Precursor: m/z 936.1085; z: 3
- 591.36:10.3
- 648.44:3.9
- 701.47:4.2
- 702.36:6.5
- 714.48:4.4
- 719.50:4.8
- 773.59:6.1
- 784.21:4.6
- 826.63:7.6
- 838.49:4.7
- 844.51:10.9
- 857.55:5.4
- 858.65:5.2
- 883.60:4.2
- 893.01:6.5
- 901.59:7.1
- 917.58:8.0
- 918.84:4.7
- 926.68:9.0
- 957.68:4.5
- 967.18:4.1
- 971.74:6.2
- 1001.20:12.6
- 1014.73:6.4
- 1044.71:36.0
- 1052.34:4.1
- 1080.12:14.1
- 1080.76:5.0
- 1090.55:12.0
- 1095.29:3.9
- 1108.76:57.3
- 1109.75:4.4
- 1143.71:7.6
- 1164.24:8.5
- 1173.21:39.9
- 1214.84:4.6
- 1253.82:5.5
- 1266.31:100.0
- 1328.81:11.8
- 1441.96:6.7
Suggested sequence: (+57.02)-SMWEGASSEAFADQYEQLKPSFIK
Match probability: 0.30
Other candidates: SM(+57.02)WEGASSEAFADQYEQLKPSFIK (prob. 0.05)
Too few site-determining ions to place the modification firmly.
Precursor neutral mass: 2805.304 Da
Matched peaks (first sequence): 1266.31 y22 2+, 1108.76 y20 2+ or b19 2+, 1173.21 y21 2+, 1044.71 y18 2+ or b18 2+, 1080.12 y19 2+, 1001.20 y17 2+, 844.51 y22 3+, 591.36 y5, 1164.24 y21-H2O 2+, 893.01 y15 2+, 857.55 y14 2+, 719.50 y6, 784.21 y13 2+, 957.68 y16 2+, 648.44 b5

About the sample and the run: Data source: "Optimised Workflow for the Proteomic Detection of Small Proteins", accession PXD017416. The material is from Bacillus subtilis subsp. subtilis str. 168. The sample: strain: 168 trp+; material: cells; extract: trypsin digest; method: LTQ Orbitrap Elite, CID. The peptides result from digestion with trypsin. Note that fragmentation was by CID. Fragment m/z values are accurate only to about 0.5.